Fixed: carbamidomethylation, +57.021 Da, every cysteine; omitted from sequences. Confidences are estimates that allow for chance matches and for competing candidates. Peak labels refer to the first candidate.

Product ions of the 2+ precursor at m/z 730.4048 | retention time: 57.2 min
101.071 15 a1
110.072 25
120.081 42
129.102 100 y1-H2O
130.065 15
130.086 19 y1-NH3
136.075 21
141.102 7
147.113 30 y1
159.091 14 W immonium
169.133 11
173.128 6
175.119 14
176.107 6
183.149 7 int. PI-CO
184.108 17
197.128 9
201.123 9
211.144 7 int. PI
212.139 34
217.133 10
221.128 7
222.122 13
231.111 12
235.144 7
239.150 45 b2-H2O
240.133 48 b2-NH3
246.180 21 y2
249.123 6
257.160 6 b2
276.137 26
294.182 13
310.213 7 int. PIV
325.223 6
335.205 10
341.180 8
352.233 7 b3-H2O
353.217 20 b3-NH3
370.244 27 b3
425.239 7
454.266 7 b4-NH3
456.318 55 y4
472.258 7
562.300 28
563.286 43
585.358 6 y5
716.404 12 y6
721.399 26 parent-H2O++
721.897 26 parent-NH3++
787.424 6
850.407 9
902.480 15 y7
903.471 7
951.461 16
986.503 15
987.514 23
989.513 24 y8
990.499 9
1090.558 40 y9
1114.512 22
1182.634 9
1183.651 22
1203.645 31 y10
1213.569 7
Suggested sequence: QKITSWMEPIVK (confidence 99%)
Modifications: none
Formula: C67H110N16O18S
Mass error: +3.1 ppm
Backbone bonds with an ion: 9 of 11
Protein: Phosphatidylethanolamine-binding protein 4 (PEBP4, Q96S96)
Location: 69-80
Observed mass: 1458.795 Da
Order not fixed by the main ion series: Q1-K2, P9-I10

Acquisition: organism=Homo sapiens. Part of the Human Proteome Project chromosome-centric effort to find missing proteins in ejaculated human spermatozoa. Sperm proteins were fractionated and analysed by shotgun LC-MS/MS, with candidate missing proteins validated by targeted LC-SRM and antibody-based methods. Conditions of this sample: material: ejaculated spermatozoa. Digested with trypsin. The fragmentation method was HCD.